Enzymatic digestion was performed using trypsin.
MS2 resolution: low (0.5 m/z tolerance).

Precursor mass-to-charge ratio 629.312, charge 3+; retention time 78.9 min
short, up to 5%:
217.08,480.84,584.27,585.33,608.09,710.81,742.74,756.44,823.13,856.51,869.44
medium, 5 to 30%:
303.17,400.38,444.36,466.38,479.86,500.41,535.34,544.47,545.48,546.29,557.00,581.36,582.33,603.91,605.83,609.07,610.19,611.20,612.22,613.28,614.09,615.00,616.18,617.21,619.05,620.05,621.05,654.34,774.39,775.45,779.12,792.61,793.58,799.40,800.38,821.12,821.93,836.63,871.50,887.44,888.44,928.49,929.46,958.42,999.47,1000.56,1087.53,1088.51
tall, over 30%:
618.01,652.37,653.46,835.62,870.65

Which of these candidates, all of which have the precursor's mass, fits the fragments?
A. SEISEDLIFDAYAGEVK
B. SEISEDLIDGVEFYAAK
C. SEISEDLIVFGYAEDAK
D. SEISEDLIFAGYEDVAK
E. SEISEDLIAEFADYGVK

Answer: E (SEISEDLIAEFADYGVK). Matched b and y fragment ions: 10 for A, 10 for B, 10 for C, 10 for D and 19 for E.

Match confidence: high, 99%
Explained peaks:
mz,ion
217.08,b2
303.17,y3
400.38,y7²⁺
444.36,b8²⁺
466.38,y4
479.86,b9²⁺
500.41,y9²⁺
535.34,b10-H2O²⁺
544.47,b10²⁺
546.29,b5
557.00,y10²⁺
581.36,y5
582.33,y5 M+1
618.01,b11²⁺
652.37,y6
653.46,b12²⁺
710.81,b13²⁺
756.44,b7-H2O
774.39,b7
775.45,b7 M+1
779.12,y14²⁺
792.61,b14²⁺
799.40,y7
800.38,y7 M+1
821.12,b15²⁺
835.62,y15²⁺
869.44,b8-H2O
870.65,b16²⁺
887.44,b8
888.44,b8 M+1
928.49,y8
929.46,y8 M+1
958.42,b9
999.47,y9
1000.56,y9 M+1
1087.53,b10
1088.51,b10 M+1